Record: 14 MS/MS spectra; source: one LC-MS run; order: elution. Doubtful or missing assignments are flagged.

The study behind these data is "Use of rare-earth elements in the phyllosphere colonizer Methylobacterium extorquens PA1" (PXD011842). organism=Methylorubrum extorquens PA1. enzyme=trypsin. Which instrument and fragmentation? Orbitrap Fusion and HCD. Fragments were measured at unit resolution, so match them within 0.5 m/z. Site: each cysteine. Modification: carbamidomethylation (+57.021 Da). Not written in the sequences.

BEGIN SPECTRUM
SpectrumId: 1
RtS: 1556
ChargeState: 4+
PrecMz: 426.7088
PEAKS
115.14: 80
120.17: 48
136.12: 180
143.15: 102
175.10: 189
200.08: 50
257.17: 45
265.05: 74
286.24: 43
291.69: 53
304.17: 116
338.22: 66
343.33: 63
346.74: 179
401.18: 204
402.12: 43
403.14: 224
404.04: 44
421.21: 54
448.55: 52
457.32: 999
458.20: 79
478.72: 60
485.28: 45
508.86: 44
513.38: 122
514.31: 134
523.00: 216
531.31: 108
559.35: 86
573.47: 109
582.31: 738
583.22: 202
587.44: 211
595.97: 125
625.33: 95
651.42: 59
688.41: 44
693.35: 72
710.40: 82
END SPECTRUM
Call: REDQRIDMEQVER (prob. 0.99)
Theoretical neutral mass: 1702.8057 Da | Cleavages seen: 8 of 12 | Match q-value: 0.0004
Interpreted peaks:
175.10	y1
304.17	y2
403.14	y3
531.31	y4
401.18	b3
265.05	b4^2
457.32	b7^2
523.00	b8^2
587.44	b9^2
651.42	b10^2
402.12	b3 iso1
404.04	y3 iso1

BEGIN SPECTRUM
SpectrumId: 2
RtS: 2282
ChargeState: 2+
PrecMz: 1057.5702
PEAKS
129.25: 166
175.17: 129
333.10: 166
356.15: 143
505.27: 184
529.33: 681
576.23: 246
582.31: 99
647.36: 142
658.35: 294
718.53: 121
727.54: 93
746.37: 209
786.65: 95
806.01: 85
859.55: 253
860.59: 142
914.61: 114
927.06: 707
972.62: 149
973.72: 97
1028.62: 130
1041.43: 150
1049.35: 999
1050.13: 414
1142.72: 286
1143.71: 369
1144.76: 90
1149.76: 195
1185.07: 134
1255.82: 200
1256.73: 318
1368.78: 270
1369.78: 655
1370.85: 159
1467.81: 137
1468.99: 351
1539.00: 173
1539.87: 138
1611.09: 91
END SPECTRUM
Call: FDKNAAVLINNQKEPVGTR (prob. 0.99)
Theoretical neutral mass: 2113.1280 Da | Cleavages seen: 13 of 18 | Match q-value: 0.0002
Interpreted peaks:
175.17	y1
333.10	y3
529.33	y5
658.35	y6
786.65	y7
914.61	y8
1028.62	y9
1142.72	y10
1255.82	y11
1368.78	y12
1467.81	y13
1539.00	y14
505.27	b4
576.23	b5
647.36	b6
746.37	b7
859.55	b8
972.62	b9
718.53	a7
860.59	b8 iso1
973.72	b9 iso1
1539.87	y14 iso1

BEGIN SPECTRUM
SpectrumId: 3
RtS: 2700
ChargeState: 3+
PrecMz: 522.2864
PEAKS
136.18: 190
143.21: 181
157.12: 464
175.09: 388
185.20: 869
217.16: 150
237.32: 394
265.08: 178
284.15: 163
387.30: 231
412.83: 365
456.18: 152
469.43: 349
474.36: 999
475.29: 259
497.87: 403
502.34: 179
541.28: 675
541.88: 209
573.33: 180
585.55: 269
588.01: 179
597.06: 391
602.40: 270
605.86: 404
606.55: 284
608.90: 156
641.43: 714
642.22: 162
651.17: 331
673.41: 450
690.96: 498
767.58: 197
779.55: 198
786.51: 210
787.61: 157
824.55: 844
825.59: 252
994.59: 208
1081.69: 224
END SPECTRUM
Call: IAVAESGIGGHADVLR (prob. 0.99)
Theoretical neutral mass: 1563.8369 Da | Cleavages seen: 12 of 15 | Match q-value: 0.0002
Interpreted peaks:
175.09	y1
387.30	y3
502.34	y4
573.33	y5
767.58	y7
824.55	y8
412.83	y8^2
469.43	y9^2
994.59	y10
497.87	y10^2
1081.69	y11
541.28	y11^2
605.86	y12^2
641.43	y13^2
690.96	y14^2
185.20	b2
284.15	b3
157.12	a2 or y1-18
825.59	y8 iso1

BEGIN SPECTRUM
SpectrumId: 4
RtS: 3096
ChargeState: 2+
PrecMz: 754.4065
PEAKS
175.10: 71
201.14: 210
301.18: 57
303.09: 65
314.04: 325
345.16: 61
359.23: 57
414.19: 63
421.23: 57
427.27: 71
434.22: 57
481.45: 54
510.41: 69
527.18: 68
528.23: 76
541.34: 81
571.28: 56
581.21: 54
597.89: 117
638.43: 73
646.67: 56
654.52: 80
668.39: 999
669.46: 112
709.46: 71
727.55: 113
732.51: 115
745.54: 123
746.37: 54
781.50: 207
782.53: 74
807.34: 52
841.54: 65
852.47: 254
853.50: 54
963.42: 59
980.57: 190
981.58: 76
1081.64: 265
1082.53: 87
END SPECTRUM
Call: AEILTQALPHMQR (prob. 0.99)
Theoretical neutral mass: 1506.7977 Da | Cleavages seen: 11 of 12 | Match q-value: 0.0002
Interpreted peaks:
175.10	y1
303.09	y2
434.22	y3
571.28	y4
668.39	y5
781.50	y6
852.47	y7
980.57	y8
1081.64	y9
541.34	y9^2
597.89	y10^2
654.52	y11^2
201.14	b2
314.04	b3
427.27	b4
528.23	b5
727.55	b7
963.42	y8-17
510.41	b5-18
638.43	b6-18
709.46	b7-18
745.54	p-18^2
669.46	y5 iso1
782.53	y6 iso1
853.50	y7 iso1
981.58	y8 iso1
1082.53	y9 iso1

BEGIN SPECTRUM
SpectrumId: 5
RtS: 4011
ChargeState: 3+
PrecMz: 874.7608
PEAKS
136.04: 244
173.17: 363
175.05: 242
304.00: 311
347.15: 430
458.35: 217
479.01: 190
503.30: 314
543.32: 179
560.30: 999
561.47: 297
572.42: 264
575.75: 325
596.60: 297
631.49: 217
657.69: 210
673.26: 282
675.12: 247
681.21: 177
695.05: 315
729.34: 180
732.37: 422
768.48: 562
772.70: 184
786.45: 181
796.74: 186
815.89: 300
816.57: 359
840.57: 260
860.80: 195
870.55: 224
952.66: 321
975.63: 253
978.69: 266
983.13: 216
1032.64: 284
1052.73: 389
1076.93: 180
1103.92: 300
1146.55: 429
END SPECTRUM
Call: AMTQAEALAGAGYGLANGNETAGGVTAR (prob. 0.90)
Theoretical neutral mass: 2621.2504 Da | Cleavages seen: 10 of 27 | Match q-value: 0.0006
Interpreted peaks:
347.15	y3
503.30	y5
560.30	y6
631.49	y7
732.37	y8
975.63	y10
1032.64	y11
1146.55	y12
304.00	b3
816.57	b8
543.32	y6-17
870.55	b9-17
175.05	y1 or a2
136.04	immonium Y
561.47	y6 iso1

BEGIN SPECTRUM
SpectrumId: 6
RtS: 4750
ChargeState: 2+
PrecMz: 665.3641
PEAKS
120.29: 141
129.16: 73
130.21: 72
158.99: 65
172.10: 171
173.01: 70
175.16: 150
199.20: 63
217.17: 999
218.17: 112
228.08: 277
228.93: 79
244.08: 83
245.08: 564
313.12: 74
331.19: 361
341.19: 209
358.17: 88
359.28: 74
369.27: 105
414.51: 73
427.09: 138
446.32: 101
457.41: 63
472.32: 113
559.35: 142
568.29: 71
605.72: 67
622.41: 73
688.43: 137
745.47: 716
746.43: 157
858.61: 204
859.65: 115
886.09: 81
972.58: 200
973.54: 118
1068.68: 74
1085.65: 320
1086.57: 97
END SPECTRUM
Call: MILNLGELDGVR (prob. 0.99)
Theoretical neutral mass: 1328.7122 Da | Cleavages seen: 9 of 11 | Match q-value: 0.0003
Interpreted peaks:
175.16	y1
331.19	y3
446.32	y4
559.35	y5
688.43	y6
745.47	y7
858.61	y8
972.58	y9
1085.65	y10
245.08	b2
358.17	b3
472.32	b4
313.12	y3-18
1068.68	y10-17
341.19	b3-17
568.29	b5-17
217.17	a2
746.43	y7 iso1
859.65	y8 iso1
973.54	y9 iso1
1086.57	y10 iso1

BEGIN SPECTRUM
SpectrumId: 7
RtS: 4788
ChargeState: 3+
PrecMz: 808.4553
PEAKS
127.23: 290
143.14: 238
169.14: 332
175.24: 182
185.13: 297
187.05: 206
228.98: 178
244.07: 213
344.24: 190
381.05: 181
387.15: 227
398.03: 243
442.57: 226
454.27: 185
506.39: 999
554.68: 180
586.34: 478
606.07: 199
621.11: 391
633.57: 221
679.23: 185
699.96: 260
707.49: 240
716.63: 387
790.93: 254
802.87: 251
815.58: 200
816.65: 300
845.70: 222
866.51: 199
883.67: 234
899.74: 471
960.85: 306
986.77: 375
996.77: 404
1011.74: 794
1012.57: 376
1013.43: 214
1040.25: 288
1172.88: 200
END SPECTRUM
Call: RLIAGAETAIETGEPVVLTDVIR (prob. 0.90)
Theoretical neutral mass: 2422.3431 Da | Cleavages seen: 6 of 22 | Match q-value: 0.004
Interpreted peaks:
175.24	y1
716.63	y6
815.58	y7
1011.74	y9
506.39	y9^2
883.67	b9
442.57	b9^2
996.77	b10
554.68	b11-18^2
633.57	b13-18^2
845.70	b17-18^2
802.87	p-18^3
1012.57	y9 iso1

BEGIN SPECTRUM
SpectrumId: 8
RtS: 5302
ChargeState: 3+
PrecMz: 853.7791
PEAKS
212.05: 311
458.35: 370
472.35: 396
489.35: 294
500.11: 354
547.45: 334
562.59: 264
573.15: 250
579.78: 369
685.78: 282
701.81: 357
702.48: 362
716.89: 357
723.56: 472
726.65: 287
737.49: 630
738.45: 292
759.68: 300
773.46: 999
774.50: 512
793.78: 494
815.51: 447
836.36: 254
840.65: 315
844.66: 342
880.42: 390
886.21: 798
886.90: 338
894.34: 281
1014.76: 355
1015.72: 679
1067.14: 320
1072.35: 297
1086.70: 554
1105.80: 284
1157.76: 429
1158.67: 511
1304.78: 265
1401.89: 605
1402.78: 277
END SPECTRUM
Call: DIRGNKPVDYPFAAEIADDILAR (prob. 0.90)
Theoretical neutral mass: 2558.3129 Da | Cleavages seen: 8 of 22 | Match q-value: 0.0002
Interpreted peaks:
472.35	y4
702.48	y6
773.46	y7
1015.72	y9
1086.70	y10
1304.78	y12
1401.89	y13
840.65	y15^2
880.42	b8
1158.67	b10
737.49	b13^2
894.34	b16^2
489.35	b9-18^2
579.78	y11^2 or b10^2
701.81	y13^2 or b12^2
1157.76	y11 or b21^2
774.50	y7 iso1

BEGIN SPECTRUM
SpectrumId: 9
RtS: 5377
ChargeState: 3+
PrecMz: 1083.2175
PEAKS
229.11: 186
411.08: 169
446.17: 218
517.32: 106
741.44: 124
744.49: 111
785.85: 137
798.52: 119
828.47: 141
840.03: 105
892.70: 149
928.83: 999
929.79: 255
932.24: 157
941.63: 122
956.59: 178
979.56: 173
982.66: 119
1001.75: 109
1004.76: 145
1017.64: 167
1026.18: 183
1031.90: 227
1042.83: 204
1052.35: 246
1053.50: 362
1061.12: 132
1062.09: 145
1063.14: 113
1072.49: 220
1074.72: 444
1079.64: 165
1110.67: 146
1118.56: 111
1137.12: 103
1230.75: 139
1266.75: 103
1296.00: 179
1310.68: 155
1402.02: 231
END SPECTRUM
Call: KAFVPPFVNHVFADPAGSFTTGAAMVAEVNR (prob. 0.60)
Interpreted peaks:
517.32	y4
1017.64	y10
1118.56	y11
840.03	y17^2
1402.02	y27^2
446.17	b4
785.85	b14^2
941.63	b18^2
928.83	y27-18^3
982.66	b9-18

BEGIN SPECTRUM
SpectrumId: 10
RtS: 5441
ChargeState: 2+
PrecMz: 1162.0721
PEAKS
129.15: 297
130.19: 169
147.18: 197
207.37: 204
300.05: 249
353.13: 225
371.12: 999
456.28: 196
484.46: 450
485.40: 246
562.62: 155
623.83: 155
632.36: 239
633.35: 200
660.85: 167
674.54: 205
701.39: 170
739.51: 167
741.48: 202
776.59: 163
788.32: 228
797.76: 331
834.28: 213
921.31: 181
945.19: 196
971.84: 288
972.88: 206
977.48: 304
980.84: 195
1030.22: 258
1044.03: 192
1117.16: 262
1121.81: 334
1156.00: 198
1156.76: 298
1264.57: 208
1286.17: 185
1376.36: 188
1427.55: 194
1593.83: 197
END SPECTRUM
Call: [Gln->pyro-Glu]-QSTAIFVGGGDMAAGERVFEAVK (prob. 0.90)
Theoretical neutral mass: 2322.1314 Da | Cleavages seen: 6 of 22 | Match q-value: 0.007
Interpreted peaks:
147.18	y1
977.48	y8
1593.83	y16
797.76	y16^2
300.05	b3
371.12	b4
484.46	b5
129.15	y1-18
674.54	y6-18
353.13	b4-18
456.28	a5

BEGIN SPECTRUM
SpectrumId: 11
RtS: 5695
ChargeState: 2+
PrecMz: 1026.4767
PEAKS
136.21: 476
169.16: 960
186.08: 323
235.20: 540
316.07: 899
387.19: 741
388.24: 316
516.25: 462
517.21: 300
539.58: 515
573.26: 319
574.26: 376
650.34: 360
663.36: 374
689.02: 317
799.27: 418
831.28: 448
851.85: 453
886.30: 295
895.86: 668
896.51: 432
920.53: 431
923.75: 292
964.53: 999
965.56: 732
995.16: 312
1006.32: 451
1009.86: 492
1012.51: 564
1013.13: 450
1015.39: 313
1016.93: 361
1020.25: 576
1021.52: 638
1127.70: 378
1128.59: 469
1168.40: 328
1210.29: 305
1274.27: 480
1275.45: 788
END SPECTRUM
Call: VYPAFAEFYGMEETIER (prob. 0.90)
Theoretical neutral mass: 2050.9346 Da | Cleavages seen: 2 of 16 | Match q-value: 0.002
Interpreted peaks:
964.53	y8
1127.70	y9
886.30	y15-18^2
235.20	a2
136.21	immonium Y
965.56	y8 iso1

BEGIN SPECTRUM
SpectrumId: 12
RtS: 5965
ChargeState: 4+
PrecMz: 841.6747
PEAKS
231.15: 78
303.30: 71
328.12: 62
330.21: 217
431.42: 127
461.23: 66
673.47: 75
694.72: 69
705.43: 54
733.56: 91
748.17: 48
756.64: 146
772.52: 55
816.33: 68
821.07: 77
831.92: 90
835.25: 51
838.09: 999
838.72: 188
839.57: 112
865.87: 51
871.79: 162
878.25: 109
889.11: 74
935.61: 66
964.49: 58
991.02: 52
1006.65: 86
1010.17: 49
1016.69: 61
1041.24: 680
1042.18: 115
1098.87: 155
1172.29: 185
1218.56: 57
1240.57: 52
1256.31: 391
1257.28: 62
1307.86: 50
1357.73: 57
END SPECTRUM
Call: FTVLMCTPAFDPDDLEGARVDQIVAAVEKR (prob. 0.90)
Theoretical neutral mass: 3362.6639 Da | Cleavages seen: 13 of 29 | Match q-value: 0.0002
Interpreted peaks:
303.30	y2
673.47	y6
772.52	y7
756.64	y14^2
821.07	y15^2
1041.24	y19^2
694.72	y19^3
1098.87	y20^2
1172.29	y21^2
1256.31	y23^2
838.09	y23^3
871.79	y24^3
1006.65	y27^3
461.23	b4
991.02	b18^2
831.92	y23-18^3
330.21	b3-18

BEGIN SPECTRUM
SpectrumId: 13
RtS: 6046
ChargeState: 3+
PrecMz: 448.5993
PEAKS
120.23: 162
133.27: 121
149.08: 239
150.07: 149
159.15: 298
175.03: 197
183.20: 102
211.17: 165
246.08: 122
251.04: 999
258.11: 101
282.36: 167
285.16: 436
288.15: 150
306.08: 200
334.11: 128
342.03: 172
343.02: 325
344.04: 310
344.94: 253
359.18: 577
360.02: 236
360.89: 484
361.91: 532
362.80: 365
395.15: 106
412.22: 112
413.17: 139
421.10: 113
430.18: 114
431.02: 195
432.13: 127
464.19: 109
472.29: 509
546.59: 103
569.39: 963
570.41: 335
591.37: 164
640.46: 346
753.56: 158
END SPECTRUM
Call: ASFWVIAPLLAR (prob. 0.99)
Theoretical neutral mass: 1342.7761 Da | Cleavages seen: 8 of 11 | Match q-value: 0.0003
Interpreted peaks:
175.03	y1
246.08	y2
359.18	y3
472.29	y4
569.39	y5
285.16	y5^2
640.46	y6
753.56	y7
306.08	b3
591.37	b5
288.15	b3-18
464.19	a4
120.23	immonium F
570.41	y5 iso1

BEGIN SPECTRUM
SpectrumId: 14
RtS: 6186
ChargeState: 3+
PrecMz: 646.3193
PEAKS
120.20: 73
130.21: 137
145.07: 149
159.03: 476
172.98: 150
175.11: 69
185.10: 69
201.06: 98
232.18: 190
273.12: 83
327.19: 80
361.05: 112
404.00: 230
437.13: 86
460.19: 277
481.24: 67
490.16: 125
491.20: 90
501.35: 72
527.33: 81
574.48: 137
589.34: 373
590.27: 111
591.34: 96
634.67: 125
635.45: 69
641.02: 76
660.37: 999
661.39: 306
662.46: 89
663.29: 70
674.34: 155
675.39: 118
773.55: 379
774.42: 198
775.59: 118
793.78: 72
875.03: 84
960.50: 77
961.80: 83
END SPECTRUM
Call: TASYDAAIANWLAEVEGR (prob. 0.99)
Theoretical neutral mass: 1935.9327 Da | Cleavages seen: 9 of 17 | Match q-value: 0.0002
Interpreted peaks:
175.11	y1
232.18	y2
361.05	y3
460.19	y4
589.34	y5
660.37	y6
773.55	y7
172.98	b2
490.16	b10^2
960.50	b10-18
145.07	a2
159.03	immonium W
590.27	y5 iso1
661.39	y6 iso1
774.42	y7 iso1